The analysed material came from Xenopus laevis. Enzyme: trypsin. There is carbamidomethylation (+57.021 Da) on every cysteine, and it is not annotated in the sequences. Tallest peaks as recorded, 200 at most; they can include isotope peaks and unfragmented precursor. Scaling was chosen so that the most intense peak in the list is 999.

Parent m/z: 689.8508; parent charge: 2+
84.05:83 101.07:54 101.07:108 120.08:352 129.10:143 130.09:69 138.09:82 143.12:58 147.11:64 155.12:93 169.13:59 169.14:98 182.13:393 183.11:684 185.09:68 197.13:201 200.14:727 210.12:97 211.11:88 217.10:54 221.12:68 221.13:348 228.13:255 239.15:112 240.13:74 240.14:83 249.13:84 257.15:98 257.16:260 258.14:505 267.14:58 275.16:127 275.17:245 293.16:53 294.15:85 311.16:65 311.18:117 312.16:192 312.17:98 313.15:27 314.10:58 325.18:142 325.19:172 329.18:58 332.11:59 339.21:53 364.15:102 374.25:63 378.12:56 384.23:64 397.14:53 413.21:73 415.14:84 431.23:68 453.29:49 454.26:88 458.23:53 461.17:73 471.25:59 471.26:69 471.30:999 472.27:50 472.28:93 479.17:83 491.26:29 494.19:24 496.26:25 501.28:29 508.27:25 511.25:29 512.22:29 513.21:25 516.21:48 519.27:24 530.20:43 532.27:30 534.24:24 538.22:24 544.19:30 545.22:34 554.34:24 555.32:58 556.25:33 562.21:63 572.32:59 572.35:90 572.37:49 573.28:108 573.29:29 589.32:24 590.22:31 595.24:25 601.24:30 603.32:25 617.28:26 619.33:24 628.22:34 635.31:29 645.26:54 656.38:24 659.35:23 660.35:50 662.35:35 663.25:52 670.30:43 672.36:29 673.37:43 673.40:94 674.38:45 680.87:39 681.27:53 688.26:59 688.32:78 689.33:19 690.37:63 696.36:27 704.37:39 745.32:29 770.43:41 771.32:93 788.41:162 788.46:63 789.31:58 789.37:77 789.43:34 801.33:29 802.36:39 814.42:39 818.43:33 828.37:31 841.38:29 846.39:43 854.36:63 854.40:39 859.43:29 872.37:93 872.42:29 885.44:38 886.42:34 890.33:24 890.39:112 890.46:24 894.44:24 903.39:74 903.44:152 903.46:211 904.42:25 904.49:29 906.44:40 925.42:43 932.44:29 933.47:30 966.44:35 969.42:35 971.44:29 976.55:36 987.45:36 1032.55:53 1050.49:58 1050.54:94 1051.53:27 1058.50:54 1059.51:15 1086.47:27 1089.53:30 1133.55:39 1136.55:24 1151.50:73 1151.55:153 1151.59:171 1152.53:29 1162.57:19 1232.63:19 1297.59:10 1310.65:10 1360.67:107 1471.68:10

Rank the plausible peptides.
* QVTFDDTTPVQK [very high, 99%]

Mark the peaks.
471.30 -> y4+, 200.14 -> a2+, 258.14 -> y2-NH3+, 120.08 -> F immonium, 221.13 -> internal TF-CO, 257.16 -> y2-H2O+, 228.13 -> b2+, 275.17 -> y2+, 197.13 -> internal PV, 312.16 -> b3-NH3+, 325.19 -> internal PVQ, 788.41 -> y7+, 1151.55 -> y10+, 903.44 -> y8+, 129.10 -> y1-H2O+, 311.18 -> b3-H2O+, 890.39 -> b8-H2O+, 573.28 -> b5-H2O+, 364.15 -> internal TFD, 169.14 -> internal PV-CO, 210.12 -> b2-H2O+, 673.40 -> y6+, 572.35 -> y5+, 454.26 -> y4-NH3+, 211.11 -> b2-NH3+, 249.13 -> internal TF, 84.05 -> Q-NH3 immonium, 479.17 -> internal TFDD, 789.37 -> b7-H2O+, 130.09 -> y1-NH3+, 147.11 -> y1+, 374.25 -> y3+, 332.11 -> internal DDT, 314.10 -> internal DDT-H2O, 1050.49 -> y9+, 555.32 -> y5-NH3+, 329.18 -> b3+, 101.07 -> a1+, 458.23 -> b4-H2O+, 453.29 -> y4-H2O+, 770.43 -> y7-H2O+, 680.87 -> precursor-H2O++, 1133.55 -> y10-H2O+, 885.44 -> y8-H2O+, 987.45 -> b9-H2O+, 886.42 -> y8-NH3+, 1086.47 -> b10-H2O+, 554.34 -> y5-H2O+, 656.38 -> y6-NH3+, 1232.63 -> y11-H2O+

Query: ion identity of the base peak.
At m/z 471.30: y4+, corresponding to the last 4 residues (PVQK), charge 1+.

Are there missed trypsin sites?
Zero missed sites.